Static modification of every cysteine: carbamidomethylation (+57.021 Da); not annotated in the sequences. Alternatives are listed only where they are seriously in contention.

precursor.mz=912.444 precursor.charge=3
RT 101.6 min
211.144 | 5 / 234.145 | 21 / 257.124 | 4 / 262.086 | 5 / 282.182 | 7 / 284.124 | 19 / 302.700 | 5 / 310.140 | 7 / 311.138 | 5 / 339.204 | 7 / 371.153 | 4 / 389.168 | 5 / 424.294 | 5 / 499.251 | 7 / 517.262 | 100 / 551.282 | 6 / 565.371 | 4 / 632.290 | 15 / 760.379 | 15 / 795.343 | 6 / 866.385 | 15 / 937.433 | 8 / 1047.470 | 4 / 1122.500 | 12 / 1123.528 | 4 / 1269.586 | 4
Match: ETPIAGILGDQQAATFGQAAYDPGESK
Confidence in the match: 90%
Alternative assignments: none in contention
Elemental formula: C119H183N31O43
Theoretical neutral mass: 2734.3086 Da
Bond coverage: 8 of 26
Residues whose order the peaks leave open: E1-T15, G17-Q18, P23-E25, S26-K27
Labelled peaks:
  234.145 y2 +SK
  517.262 y5 +PGE
  632.290 y6 +D
  795.343 y7 +Y
  866.385 y8 +A
  937.433 y9 +A
  1122.500 y11 +GQ
  1269.586 y12 +F
  499.251 y5-18
  389.168 y7-18(2+)
  1047.470 y10-18
  310.140 b3-18
  551.282 b6-18
  211.144 internal PI
  257.124 internal QQ
  282.182 internal PIA
  284.124 internal PGE
  339.204 internal PIAG
  371.153 internal PGES
  565.371 internal PIAGIL

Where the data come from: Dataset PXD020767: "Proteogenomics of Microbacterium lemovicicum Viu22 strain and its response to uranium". Origin (species): Microbacterium sp. LEw-1055. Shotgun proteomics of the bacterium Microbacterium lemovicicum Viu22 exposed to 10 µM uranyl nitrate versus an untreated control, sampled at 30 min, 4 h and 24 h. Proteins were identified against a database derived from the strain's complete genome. Experimental condition: strain: Viu22. Cleaved with trypsin. The experiment used Q Exactive HF as its mass spectrometer.